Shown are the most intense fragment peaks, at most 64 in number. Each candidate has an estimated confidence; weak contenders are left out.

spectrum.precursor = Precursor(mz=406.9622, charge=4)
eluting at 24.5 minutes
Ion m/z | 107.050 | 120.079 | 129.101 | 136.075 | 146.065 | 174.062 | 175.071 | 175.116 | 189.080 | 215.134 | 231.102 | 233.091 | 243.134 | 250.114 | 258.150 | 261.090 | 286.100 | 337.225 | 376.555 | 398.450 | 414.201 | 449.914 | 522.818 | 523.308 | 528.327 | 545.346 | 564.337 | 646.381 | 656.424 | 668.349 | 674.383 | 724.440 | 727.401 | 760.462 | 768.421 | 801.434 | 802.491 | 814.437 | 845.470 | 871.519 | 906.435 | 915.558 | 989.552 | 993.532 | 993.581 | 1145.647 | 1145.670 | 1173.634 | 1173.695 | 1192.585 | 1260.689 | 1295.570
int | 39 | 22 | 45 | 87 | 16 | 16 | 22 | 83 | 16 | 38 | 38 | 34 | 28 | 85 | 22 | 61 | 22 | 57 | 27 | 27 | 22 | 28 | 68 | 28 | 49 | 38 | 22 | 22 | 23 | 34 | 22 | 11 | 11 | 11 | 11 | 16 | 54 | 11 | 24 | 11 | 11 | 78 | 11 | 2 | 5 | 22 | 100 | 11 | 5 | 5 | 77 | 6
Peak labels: 175.12: y(1) +R, 545.35: y(4) +ITR, 337.23: y(5)++ +K, 802.49: y(6) +E, 915.56: y(7) +L, 522.82: y(8)++ +E, 1145.67: y(9) +T, 1260.69: y(10) +D, 449.91: y(11)+++ +S, 528.33: y(4)-NH3, 656.42: y(5)-NH3, 564.34: y(9)-H2O++, 261.09: b(2)-NH3, 243.13: internal EL, 136.08: imm. Y
Peptide candidates:
  NYSDTELEKITRR	near certain
Modifications: none
Precursor mass error: -1.2 ppm
Backbone bonds with an ion: 9 of 12
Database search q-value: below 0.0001
Species: Cyprinus carpio
Neutral mass: 1623.820 Da

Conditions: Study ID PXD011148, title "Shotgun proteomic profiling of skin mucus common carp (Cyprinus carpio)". In terms of species, the sample is from Cyprinus carpio. Recorded for this sample: material: skin mucus; treatment: Ichthyophthirius multifiliis exposure by cohabitation; time: 9 days post-exposure; group: exposed 9 days. Digest: trypsin. Mass spectrometer: TripleTOF 5600.